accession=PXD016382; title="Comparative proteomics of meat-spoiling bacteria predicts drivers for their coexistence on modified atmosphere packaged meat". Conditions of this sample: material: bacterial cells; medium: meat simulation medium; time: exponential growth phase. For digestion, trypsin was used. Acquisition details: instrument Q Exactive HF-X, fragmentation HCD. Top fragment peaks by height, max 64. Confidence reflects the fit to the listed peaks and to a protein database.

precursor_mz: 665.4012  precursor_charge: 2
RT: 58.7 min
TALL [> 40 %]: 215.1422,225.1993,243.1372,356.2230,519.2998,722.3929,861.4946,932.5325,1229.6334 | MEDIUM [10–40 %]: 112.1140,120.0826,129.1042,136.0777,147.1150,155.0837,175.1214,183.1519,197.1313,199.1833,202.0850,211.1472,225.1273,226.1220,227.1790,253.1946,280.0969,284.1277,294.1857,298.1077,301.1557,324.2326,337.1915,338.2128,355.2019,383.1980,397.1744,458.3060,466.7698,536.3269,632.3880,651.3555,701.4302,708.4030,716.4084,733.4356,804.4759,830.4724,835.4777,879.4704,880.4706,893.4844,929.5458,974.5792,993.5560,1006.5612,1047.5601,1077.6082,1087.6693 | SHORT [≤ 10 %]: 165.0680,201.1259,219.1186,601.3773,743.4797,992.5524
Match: ELLLGATLPQFK
How sure: 99%
Modified residues: none | Elemental formula: C63H104N14O17 | Calculated mass: 1328.7704 Da | Error: +13.1 ppm | Share of listed intensity explained: 37% | Protein match: Aminopeptidase (BTBSAS_200005, A0A1D2L015) | Protein positions: 64-75 | Order taken from the database: E1-L2, P9-Q10
Assigned peaks: 120.0826 (imm. F) | 129.1042 (y1-H2O) | 147.1150 (y1) | 215.1422 (a2) | 225.1273 (b2-H2O) | 243.1372 (b2) | 294.1857 (y2) | 338.2128 (b3-H2O) | 356.2230 (b3) | 519.2998 (y4) | 632.3880 (y5) | 716.4084 (y6-NH3) | 733.4356 (y6) | 804.4759 (y7) | 861.4946 (y8) | 974.5792 (y9) | 1087.6693 (y10)